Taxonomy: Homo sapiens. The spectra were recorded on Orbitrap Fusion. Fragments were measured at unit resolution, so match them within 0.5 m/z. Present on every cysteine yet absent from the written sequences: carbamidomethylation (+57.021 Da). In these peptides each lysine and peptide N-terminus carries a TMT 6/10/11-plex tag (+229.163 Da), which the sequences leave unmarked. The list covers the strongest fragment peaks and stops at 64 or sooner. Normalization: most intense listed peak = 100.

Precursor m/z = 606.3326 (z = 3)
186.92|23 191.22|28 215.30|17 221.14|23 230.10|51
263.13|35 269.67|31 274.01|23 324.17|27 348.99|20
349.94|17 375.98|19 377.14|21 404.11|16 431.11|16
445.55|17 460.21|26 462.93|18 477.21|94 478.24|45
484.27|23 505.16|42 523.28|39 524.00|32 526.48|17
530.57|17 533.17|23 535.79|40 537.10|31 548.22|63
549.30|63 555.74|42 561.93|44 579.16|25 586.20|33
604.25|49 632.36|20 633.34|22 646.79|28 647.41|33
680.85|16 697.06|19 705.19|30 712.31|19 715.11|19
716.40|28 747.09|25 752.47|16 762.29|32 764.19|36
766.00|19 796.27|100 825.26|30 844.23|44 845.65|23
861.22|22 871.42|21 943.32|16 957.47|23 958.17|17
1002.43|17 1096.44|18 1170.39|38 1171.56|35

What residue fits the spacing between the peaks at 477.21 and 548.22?
The gap comes to 71.01. The residue that fits is alanine (A), residue mass 71.04.

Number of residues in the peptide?
12 residues long.

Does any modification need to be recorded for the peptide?
Yes, it carries phosphorylation on T1.

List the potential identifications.
#1 T(ph)LGVDFIDVATK 0.99

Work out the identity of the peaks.
* 324.17 = y4^2
* 477.21 = y2
* 524.00 = b2
* 548.22 = y3
* 586.20 = b9-98^2 or b8^2
* 647.41 = y10^2 or y4
* 712.31 = b11-18^2
* 762.29 = y5
* 957.47 = b7-98
* 1170.39 = b8
* 1171.56 = b8 isotope

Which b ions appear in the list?
b2 and b8.

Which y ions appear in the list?
y2, y3, y4 and y5.

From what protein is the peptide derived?
Carbamoyl-phosphate synthase [ammonia], mitochondrial (CPS1, P31327), residues 1270 to 1281.